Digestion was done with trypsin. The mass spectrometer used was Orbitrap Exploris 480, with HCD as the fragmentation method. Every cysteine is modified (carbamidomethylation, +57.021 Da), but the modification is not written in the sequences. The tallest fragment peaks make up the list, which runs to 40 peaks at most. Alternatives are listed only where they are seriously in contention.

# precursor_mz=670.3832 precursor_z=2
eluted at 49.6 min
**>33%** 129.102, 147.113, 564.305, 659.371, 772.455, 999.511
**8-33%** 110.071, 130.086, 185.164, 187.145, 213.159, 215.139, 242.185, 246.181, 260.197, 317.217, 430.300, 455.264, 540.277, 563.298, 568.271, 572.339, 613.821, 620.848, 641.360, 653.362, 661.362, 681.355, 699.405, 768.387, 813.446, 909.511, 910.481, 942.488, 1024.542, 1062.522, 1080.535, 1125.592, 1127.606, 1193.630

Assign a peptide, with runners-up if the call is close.
- VLKGENPGDIAVK (0.99)

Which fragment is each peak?
y1-H2O (129.102); y10 (999.511); y1 (147.113); y11²⁺ (564.305); a2 (185.164); y7 (699.405); y11 (1127.606); y1-NH3 (130.086); y8 (813.446); y4 (430.300); b6 (641.360); b2 (213.159); y2 (246.181); y12²⁺ (620.848); y3 (317.217); y9 (942.488)

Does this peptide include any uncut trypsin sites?
1 skipped, after K3.